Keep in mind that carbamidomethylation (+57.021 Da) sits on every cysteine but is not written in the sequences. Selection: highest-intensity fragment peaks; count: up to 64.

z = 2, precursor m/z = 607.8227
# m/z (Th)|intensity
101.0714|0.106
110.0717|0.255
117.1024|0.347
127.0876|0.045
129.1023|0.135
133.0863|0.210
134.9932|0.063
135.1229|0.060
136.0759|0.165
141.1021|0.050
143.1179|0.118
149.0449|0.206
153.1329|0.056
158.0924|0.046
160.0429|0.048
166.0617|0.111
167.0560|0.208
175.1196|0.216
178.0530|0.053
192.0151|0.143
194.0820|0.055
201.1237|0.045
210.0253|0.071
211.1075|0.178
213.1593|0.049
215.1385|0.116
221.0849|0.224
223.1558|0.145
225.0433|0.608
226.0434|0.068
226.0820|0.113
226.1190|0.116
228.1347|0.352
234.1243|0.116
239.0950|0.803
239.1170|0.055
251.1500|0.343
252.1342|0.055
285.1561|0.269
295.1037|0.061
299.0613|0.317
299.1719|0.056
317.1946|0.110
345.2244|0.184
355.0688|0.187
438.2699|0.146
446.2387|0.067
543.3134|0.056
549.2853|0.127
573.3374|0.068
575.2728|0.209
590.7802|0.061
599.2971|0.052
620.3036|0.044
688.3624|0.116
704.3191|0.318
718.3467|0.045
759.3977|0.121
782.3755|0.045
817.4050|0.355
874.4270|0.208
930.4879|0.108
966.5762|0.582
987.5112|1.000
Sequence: VQGLLEEEAAR
Match probability: 99%
Elemental formula: C51H87N15O19
Monoisotopic mass: 1213.6303 Da
From protein: Sterile alpha motif domain-containing protein 1 (Samd1, D3YXK1)
Protein's organism: Mus musculus
Fragment assignments: 101.07 (immonium Q) | 158.09 (y1-NH3) | 175.12 (y1) | 211.11 (b2-NH3) | 228.13 (b2) | 285.16 (b3) | 299.17 (internal-QGL) | 317.19 (y3) | 446.24 (y4) | 549.29 (y10-H2O 2+) | 575.27 (y5) | 704.32 (y6) | 817.41 (y7) | 930.49 (y8) | 987.51 (y9)

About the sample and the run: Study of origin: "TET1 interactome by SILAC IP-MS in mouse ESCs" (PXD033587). The sample comes from Mus musculus. The study asks whether TET1 has catalytic activity-independent functions at bivalent genes in mouse embryonic stem cells by mapping its protein interactome. FLAG-tagged TET1 immunoprecipitates were compared with empty-vector immunoprecipitates by SILAC, in two label-swapped biological replicates. Sample details: material: embryonic stem cells; silac mix: Tet1 FLAG IP (light) vs empty vector IP (heavy). Protein digestion was performed with trypsin. The measurements used LTQ Orbitrap Velos as the mass spectrometer and HCD for fragmentation.